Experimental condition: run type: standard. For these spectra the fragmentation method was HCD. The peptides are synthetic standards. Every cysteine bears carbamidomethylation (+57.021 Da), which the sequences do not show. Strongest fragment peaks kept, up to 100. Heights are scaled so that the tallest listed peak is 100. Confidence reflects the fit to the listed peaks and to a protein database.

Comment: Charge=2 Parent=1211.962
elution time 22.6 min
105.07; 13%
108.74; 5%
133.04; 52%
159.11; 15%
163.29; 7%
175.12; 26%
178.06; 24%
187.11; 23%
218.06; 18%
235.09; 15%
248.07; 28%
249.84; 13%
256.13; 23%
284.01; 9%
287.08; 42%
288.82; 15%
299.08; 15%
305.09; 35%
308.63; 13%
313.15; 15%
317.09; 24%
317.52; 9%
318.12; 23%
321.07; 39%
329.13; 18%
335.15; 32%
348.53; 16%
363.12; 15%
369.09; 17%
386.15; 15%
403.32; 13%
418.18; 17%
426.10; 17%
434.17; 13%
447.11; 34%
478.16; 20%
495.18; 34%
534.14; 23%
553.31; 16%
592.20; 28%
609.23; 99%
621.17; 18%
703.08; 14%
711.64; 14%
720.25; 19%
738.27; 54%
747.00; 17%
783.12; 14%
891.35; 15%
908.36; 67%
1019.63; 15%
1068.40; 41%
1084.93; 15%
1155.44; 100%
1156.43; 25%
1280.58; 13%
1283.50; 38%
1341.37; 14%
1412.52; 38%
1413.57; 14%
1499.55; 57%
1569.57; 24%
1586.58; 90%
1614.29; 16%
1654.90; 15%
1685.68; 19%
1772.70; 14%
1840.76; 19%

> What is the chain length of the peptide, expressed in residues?
A total of 21 residues.

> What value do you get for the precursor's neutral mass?
It is 2421.909 Da, since (m/z − 1.00728) × 2 gives that value.

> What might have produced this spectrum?
1. VSSCCGSVSSEQSCGLENCCR 0.99

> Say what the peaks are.
175.12,y1
335.15,y2
495.18,y3
609.23,y4
908.36,y7
1068.40,y8
1155.44,y9
1283.50,y10
1412.52,y11
1499.55,y12
1586.58,y13
1772.70,y15
187.11,b2
434.17,b4
738.27,b7
1685.68,b16
318.12,y2-NH3
478.16,y3-NH3
592.20,y4-NH3
891.35,y7-NH3
1569.57,y13-NH3
256.13,b3-H2O
720.25,b7-H2O
159.11,a2
218.06,internal CG
248.07,internal SC
287.08,internal CGS-H2O
305.09,internal CGS
321.07,internal CC
418.18,internal SCGL
133.04,imm. C(cam)

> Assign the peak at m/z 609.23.
The ion at m/z 609.23 is y4, corresponding to the last 4 residues (NCCR), charge 1+.